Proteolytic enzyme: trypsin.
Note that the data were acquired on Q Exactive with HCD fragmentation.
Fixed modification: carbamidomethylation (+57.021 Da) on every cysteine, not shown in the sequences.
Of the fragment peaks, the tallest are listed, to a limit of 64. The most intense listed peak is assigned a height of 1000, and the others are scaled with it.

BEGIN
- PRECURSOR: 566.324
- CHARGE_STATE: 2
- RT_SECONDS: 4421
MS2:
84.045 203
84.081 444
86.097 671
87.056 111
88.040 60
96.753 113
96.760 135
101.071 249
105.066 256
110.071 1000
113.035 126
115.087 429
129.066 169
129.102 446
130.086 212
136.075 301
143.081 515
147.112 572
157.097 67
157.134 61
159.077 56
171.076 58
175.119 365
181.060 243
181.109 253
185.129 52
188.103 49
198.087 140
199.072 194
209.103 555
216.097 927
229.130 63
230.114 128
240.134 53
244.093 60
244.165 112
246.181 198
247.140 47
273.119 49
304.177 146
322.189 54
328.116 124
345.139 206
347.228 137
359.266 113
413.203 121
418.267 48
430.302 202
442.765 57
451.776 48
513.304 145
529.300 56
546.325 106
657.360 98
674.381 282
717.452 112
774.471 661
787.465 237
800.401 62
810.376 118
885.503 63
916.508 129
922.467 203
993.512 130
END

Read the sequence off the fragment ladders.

The precursor at m/z 566.324 with charge 2+ has a neutral mass of 1130.633 Da.

Starting from water plus a proton (19.018), the y series reads from the C-terminus:
y1 147.112: +128.094 = K
y2 246.181: +99.069 = V
y3 359.266: +113.085 = L/I
y4 430.302: +71.036 = A
y? 717.452: +287.150 = possibly M + R (order not shown)
y? 774.471: +57.019 = G
Going from the last y ion to the whole peptide (MH+): 357.17 = a gap, left open

In the b series, reading runs from the N-terminus and begins at a proton (1.007):
b2 143.081: +142.074 = perhaps A + A
b3 230.114: +87.033 = S

The complement of y 774.471 lies 128.06 from b 230.114: Q

Sequence with mass gaps: {142.074}SQG{287.150}ALVK. Leu and Ile weigh the same, so both are written L.

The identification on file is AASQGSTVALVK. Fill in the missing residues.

142.074: AA, 142.074 by calculation
287.150: STV, 287.148 by calculation
The whole peptide comes to 1130.630 Da, against 1130.633 measured.

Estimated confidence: almost certain
Labelled peaks:
* 86.097 = L/I immonium
* 774.471 = y8
* 147.112 = y1
* 143.081 = b2
* 129.102 = y1-H2O
* 84.081 = K-NH3 immonium
* 115.087 = a2
* 101.071 = Q immonium
* 130.086 = y1-NH3
* 84.045 = Q-NH3 immonium
* 430.302 = y4
* 246.181 = y2
* 230.114 = b3
* 359.266 = y3
* 717.452 = y7
* 885.503 = y9-NH3
* 442.765 = y9-H2O²⁺
* 273.119 = internal-SQG